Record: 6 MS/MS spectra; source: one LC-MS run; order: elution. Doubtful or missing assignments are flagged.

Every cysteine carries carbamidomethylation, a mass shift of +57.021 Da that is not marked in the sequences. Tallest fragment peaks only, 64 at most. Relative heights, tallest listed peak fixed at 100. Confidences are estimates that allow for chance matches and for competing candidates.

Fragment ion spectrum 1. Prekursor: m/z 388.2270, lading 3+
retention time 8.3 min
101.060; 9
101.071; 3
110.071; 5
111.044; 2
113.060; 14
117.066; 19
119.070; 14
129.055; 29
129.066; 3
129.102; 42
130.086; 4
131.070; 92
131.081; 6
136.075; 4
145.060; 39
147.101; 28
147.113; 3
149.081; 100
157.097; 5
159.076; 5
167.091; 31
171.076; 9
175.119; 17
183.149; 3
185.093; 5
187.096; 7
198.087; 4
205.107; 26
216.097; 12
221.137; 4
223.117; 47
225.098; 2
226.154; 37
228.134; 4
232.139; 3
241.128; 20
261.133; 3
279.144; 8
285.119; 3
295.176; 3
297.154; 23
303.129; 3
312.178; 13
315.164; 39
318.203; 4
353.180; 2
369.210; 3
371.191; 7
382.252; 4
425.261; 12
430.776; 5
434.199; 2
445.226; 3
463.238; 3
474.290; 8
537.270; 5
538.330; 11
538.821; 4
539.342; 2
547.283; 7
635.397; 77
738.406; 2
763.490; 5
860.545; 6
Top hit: SGASPKPLIHR
Estimated probability: 99%
Competing matches: nothing close
Formula: C51H87N17O14
Error: -2.3 ppm
Observed mass: 1161.659 Da
Ions assigned: 635.40 is y5, 145.06 is b2, 117.07 is a2, 175.12 is y1, 312.18 is y2, 425.26 is y3, 216.10 is b3, 474.29 is y8++, 860.55 is y7, 430.78 is y7++, 110.07 is immonium H, 763.49 is y6, 382.25 is y6++, 198.09 is b3-H2O, 318.20 is y5++, 303.13 is b4, 285.12 is b4-H2O, 738.41 is b8

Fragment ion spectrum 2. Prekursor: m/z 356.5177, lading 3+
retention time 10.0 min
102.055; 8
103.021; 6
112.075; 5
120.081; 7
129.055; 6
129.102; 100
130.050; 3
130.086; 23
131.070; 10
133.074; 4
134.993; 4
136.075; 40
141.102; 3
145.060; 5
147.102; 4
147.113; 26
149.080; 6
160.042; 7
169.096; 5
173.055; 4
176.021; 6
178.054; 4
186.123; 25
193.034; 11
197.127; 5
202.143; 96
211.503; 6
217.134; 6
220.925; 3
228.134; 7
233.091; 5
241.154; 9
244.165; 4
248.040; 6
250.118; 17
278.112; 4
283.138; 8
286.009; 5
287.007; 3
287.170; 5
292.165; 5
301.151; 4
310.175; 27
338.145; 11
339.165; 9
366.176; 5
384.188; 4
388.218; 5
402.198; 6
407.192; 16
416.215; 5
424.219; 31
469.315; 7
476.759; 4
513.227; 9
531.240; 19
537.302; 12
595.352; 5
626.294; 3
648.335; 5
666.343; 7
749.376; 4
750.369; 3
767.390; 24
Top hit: KASEDYLNK
Estimated probability: 75%
Competing matches: KASEDLYNK, 15%
The order of two neighbouring residues is in doubt.
Observed mass: 1066.531 Da
Ions assigned for the first candidate: 129.10 is y1-H2O, 136.08 is immonium Y, 147.11 is y1, 130.09 is y1-NH3, 531.24 is b5, 537.30 is y4, 513.23 is b5-H2O, 102.06 is immonium E, 388.22 is a4, 416.22 is b4, 287.17 is b3

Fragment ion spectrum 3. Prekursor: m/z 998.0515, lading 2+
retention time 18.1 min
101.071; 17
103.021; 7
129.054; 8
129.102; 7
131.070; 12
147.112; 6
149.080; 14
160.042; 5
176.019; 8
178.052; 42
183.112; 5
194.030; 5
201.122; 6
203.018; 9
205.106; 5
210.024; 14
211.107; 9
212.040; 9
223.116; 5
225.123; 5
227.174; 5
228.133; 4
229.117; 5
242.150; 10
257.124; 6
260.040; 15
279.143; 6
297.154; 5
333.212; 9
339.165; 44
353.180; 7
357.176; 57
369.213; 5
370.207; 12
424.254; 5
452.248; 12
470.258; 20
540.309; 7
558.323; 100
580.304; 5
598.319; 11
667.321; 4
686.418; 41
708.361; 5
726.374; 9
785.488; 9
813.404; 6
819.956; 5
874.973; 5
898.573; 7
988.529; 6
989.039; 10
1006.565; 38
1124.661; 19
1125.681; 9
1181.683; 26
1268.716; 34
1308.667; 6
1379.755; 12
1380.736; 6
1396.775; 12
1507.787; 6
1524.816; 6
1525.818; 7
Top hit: EVQLQQSGPELVKPGASVK selected as M+1
Estimated probability: 90%
Competing matches: nothing close
Formula: C87H148N24O29
Observed mass: 1994.088 Da (M+1 peak)
Ions assigned: 558.32 is y6, 357.18 is b3, 339.17 is b3-H2O, 686.42 is y7, 1268.72 is y13, 1181.68 is y12, 470.26 is b4, 1124.66 is y11, 101.07 is immonium Q, 370.21 is int. QLQ, 452.25 is b4-H2O, 1379.76 is y14-NH3, 1396.78 is y14, 598.32 is b5, 989.04 is p-NH3++, 242.15 is int. QL, 726.37 is b6, 333.21 is y3, 785.49 is y8, 211.11 is b2-H2O, 129.10 is y1-H2O, 898.57 is y9, 1525.82 is y15 M+1, 540.31 is y6-H2O, 201.12 is a2, 813.40 is b7, 1524.82 is y15, 257.12 is int. QQ, 147.11 is y1, 1308.67 is b12, 229.12 is b2, 580.30 is b5-H2O, 708.36 is b6-H2O, 228.13 is int. VQ

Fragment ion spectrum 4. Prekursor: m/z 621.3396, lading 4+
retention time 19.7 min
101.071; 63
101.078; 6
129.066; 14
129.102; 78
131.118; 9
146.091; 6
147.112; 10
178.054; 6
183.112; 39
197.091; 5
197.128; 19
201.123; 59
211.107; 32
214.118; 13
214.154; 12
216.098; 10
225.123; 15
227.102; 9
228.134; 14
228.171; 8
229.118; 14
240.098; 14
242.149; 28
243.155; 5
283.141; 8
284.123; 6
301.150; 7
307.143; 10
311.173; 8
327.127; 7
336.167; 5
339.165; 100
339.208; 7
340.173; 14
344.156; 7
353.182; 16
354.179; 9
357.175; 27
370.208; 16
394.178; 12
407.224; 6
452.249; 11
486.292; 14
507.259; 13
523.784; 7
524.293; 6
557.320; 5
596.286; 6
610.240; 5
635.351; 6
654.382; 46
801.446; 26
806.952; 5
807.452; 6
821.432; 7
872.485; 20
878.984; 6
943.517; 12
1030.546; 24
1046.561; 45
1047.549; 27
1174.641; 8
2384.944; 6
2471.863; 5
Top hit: EVQLQQSGPELVKPGASVKISCK
Estimated probability: 70%
Competing matches: EVQLQQSGPELVKPGASVKLSCK, 30%
The I/L forms fit the peaks equally well.
Observed mass: 2481.329 Da
Ions assigned for the first candidate: 339.17 is b3-H2O, 129.10 is y1-H2O, 101.07 is immonium Q, 201.12 is a2, 1046.56 is y10, 211.11 is b2-H2O, 357.18 is b3, 370.21 is int. QLQ, 229.12 is b2, 507.26 is y4, 394.18 is y3, 452.25 is b4-H2O, 147.11 is y1, 216.10 is int. GAS, 307.14 is y2, 1174.64 is y11, 344.16 is int. QQS, 523.78 is y10++, 635.35 is y5, 284.12 is int. GPE, 807.45 is y15++ M+1, 878.98 is y17++, 557.32 is y16+++, 806.95 is y15++

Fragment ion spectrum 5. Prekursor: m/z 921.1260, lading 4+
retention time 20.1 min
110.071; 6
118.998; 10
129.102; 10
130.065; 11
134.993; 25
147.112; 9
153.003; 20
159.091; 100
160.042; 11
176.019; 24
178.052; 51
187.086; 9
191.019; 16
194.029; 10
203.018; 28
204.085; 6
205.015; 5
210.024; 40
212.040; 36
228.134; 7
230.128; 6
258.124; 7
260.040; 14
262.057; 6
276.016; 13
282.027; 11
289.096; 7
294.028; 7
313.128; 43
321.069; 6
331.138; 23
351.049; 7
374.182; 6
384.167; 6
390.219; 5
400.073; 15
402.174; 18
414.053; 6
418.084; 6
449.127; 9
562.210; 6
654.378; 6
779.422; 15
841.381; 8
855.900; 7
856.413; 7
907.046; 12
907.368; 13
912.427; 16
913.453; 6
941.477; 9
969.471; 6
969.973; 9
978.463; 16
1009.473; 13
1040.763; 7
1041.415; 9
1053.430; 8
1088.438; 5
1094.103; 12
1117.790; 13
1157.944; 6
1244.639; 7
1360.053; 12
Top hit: GSWACCQLPHAVCCEDRQHCCPAGYTCNVK
Estimated probability: 90%
Competing matches: nothing close
Formula: C148H225N49O48S7
Error: +0.9 ppm
Species: Mus musculus
Observed mass: 3680.475 Da
Ions assigned: 159.09 is immonium W, 313.13 is b3-H2O, 331.14 is b3, 402.17 is b4, 912.43 is y8, 1009.47 is y9, 1117.79 is y27+++, 907.05 is y22+++, 1094.10 is y26+++, 1360.05 is y22++, 129.10 is y1-H2O, 147.11 is y1, 449.13 is int. CCQ, 841.38 is y7, 1040.76 is y25+++, 562.21 is b5, 384.17 is b4-H2O, 1157.94 is y18++, 110.07 is immonium H, 374.18 is a4

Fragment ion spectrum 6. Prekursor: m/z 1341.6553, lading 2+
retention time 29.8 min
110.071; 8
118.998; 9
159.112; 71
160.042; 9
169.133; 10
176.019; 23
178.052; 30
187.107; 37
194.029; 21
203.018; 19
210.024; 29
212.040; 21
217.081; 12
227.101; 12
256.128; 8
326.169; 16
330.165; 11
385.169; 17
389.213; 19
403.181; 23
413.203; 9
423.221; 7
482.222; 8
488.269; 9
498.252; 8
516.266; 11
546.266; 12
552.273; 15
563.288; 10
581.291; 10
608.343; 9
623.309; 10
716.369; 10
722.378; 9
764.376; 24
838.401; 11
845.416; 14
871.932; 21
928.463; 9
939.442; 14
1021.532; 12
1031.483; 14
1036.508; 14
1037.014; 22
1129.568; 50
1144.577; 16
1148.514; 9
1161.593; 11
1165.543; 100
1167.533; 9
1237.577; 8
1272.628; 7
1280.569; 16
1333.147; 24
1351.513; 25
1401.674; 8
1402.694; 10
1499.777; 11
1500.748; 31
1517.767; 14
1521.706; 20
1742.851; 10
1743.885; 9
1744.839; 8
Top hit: QTPVHGLEWIGAIDPETGGTAYNQK
Estimated probability: 90%
Competing matches: nothing close
Formula: C119H180N32O39
Error: -4.7 ppm
Observed mass: 2681.296 Da
Ions assigned: 1165.54 is y11, 1500.75 is b14-NH3, 1333.15 is p-NH3++, 1521.71 is y15, 389.21 is y3, 385.17 is int. PETG, 1280.57 is y12, 1144.58 is b10-NH3, 326.17 is int. IDP, 552.27 is y4, 1031.48 is b9-NH3, 939.44 is y9, 845.42 is b8-NH3, 1517.77 is b14, 546.27 is b5-NH3, 838.40 is y8, 1161.59 is b10, 563.29 is b5, 623.31 is y5, 716.37 is b7-NH3, 1148.51 is y11-NH3, 110.07 is immonium H, 1272.63 is b12-NH3

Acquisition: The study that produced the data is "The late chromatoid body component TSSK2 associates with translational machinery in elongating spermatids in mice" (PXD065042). This one is from Mus musculus. The sample: strain: C57BL/6; material: testis lysate; treatment: control mouse IgG immunoprecipitation; extract: co-immunoprecipitation on Protein G beads. Peptides were generated by digestion with trypsin. Fragmentation by HCD; spectra measured on Q Exactive HF.